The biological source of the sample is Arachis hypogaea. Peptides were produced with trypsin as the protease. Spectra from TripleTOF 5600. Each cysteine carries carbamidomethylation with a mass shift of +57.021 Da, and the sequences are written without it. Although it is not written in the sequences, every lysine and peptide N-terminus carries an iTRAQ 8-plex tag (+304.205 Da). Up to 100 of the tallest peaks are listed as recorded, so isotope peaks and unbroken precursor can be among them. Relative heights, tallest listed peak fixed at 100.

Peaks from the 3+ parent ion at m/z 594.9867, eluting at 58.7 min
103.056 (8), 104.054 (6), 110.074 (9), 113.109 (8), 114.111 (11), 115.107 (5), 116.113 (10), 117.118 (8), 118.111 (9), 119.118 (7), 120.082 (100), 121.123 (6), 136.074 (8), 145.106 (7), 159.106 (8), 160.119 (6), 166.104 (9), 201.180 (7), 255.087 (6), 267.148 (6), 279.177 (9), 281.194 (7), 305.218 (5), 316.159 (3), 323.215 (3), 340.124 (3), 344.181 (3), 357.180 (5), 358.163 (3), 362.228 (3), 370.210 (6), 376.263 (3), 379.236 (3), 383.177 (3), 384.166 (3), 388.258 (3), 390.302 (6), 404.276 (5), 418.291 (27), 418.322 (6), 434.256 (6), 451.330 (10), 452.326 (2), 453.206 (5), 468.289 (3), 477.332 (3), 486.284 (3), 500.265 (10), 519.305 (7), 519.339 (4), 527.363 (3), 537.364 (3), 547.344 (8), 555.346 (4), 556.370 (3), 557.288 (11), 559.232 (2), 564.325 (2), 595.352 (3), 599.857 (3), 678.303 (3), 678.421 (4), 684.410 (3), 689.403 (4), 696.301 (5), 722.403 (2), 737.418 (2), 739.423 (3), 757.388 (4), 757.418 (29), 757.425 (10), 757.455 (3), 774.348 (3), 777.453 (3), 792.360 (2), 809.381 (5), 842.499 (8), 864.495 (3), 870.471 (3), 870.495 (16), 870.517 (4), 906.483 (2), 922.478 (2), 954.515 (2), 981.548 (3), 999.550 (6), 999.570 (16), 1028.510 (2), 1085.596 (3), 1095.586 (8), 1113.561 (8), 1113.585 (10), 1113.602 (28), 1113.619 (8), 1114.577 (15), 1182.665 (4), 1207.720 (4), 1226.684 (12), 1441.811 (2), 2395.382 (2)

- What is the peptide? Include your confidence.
  #1 LHSDLENIMFFI	99%

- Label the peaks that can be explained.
  m/z 757.418: b4
m/z 418.291: b1
m/z 870.495: b5
m/z 1226.684: b8
m/z 557.288: y4
m/z 114.111: reporter ion
m/z 1113.585: b7
m/z 500.265: b6++
m/z 116.113: reporter ion
m/z 110.074: Imm-H
m/z 118.111: reporter ion
m/z 113.109: reporter ion
m/z 842.499: a5
m/z 117.118: reporter ion
m/z 1095.586: b7-H2O
m/z 119.118: reporter ion
m/z 390.302: a1
m/z 104.054: Imm-M
m/z 999.550: b6
m/z 370.210: b4-H2O++
m/z 115.107: reporter ion
m/z 453.206: internal-HSDL
m/z 555.346: b2
m/z 340.124: internal-HSD
m/z 527.363: a2
m/z 358.163: internal-DLE
m/z 1085.596: a7
m/z 981.548: b6-H2O